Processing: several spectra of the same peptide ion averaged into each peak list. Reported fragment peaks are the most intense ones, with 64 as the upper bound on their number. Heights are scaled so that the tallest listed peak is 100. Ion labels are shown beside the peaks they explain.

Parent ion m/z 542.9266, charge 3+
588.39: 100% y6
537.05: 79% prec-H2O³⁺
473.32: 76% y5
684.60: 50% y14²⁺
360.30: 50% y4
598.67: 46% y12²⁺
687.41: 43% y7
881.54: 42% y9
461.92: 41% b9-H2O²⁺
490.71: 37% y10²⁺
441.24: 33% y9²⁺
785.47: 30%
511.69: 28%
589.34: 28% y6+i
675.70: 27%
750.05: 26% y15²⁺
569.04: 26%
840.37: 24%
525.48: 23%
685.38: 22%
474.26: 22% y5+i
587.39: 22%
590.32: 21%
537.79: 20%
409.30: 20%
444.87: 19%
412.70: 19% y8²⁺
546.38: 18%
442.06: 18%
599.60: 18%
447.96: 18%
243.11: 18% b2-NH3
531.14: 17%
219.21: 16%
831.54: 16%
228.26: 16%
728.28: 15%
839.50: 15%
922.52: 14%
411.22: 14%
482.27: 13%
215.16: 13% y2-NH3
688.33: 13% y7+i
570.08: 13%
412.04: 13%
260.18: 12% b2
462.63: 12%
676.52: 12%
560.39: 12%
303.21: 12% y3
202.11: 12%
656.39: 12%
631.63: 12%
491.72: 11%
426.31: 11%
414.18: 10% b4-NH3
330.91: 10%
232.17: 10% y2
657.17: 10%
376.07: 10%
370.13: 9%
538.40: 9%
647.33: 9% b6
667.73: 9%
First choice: QMGNSEVGHVN(+0.98)LGAGR - almost certain
Calculated monoisotopic mass: 1625.7580 Da
Source protein: 2,3-bisphosphoglycerate-independent phosphoglycerate mutase (gpmI, P37689)
Organism: Escherichia coli

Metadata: The sample was sourced from Escherichia coli. The experiment used HCD for fragmentation. Fragment tolerance: 0.5 m/z.